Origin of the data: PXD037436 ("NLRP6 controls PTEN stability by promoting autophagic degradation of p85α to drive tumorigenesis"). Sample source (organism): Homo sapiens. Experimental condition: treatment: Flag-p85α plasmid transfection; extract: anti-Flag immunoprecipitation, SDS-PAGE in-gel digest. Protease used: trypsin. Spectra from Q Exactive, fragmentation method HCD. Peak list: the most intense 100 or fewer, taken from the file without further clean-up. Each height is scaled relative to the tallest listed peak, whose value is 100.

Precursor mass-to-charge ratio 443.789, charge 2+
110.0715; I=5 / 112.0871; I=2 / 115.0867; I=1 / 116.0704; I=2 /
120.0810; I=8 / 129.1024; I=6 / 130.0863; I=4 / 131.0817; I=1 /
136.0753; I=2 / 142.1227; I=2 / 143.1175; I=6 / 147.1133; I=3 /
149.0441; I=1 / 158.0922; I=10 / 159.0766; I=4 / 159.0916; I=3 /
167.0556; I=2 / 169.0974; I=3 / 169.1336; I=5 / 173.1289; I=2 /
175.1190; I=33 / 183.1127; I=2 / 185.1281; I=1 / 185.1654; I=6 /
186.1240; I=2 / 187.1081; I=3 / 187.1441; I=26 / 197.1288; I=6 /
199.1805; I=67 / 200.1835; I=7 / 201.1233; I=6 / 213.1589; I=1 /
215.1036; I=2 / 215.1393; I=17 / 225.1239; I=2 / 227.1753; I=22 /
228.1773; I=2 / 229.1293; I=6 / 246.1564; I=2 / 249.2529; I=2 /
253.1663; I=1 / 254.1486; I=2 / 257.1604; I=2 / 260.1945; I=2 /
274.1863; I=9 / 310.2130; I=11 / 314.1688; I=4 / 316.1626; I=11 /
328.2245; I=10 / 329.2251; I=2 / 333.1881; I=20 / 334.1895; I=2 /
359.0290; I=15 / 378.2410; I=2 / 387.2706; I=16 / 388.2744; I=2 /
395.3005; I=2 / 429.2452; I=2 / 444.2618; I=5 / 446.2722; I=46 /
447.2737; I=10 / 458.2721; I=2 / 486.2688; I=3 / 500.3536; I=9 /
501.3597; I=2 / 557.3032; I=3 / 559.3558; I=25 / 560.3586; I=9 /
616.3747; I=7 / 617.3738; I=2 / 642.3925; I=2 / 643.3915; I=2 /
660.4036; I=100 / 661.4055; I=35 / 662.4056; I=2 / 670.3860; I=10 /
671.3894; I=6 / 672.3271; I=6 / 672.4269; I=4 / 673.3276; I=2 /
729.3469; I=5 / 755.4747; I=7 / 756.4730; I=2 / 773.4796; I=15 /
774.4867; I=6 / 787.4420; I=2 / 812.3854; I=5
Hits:
* LLTLLSAR	very high, 99%
Mods: none | Chemical formula: C40H75N11O11 | Monoisotopic mass: 885.5648 Da | Cleavages seen: 6 of 7 | Taxon: Homo sapiens
Annotation: y1 at 175.1190, y2 at 246.1564, y3 at 333.1881, y4 at 446.2722, y5 at 559.3558, y6 at 660.4036, b2 at 227.1753, b3 at 328.2245, y1-NH3 at 158.0922, y2-NH3 at 229.1293, y3-NH3 at 316.1626, y4-NH3 at 429.2452, y6-H2O at 642.3925, y7-H2O at 755.4747, y7-H2O^2+ at 378.2410, b3-H2O at 310.2130, a2 at 199.1805, int. SA-CO at 131.0817, int. SA at 159.0766, int. LS-CO at 173.1289, int. LS-H2O at 183.1127, int. LT-CO at 187.1441, int. LT-H2O at 197.1288, int. LS at 201.1233, int. LT at 215.1393, R-NH3 immonium at 112.0871, a2 13C at 200.1835, b2 13C at 228.1773, b3 13C at 329.2251, y3 13C at 334.1895, y4 13C at 447.2737, y5 13C at 560.3586, y6 13C at 661.4055, y6 13C2 at 662.4056, y7-H2O 13C at 756.4730